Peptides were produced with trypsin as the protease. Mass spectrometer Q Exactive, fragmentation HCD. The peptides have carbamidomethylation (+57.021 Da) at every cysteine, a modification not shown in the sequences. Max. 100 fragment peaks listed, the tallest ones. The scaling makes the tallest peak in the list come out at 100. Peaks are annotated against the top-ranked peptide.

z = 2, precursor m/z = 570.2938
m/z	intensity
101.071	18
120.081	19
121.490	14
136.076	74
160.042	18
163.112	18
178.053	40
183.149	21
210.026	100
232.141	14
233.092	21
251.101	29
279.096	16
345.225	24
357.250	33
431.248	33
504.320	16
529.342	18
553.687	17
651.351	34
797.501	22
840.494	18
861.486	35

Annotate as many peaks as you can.
357.250 → y3
504.320 → y4
651.351 → y5
861.486 → y7
431.248 → y7(2+)
279.096 → b2
251.101 → a2
120.081 → Imm-F
136.076 → Imm-Y

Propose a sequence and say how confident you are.
YDPIM(ox)FPLK - 0.99

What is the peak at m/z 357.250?
At m/z 357.250: y3, corresponding to the last 3 residues (PLK), charge 1+.

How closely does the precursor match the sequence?
The expected m/z is 570.2939, making the error -0.2 ppm.

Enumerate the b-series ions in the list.
b2.

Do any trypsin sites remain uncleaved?
There are none.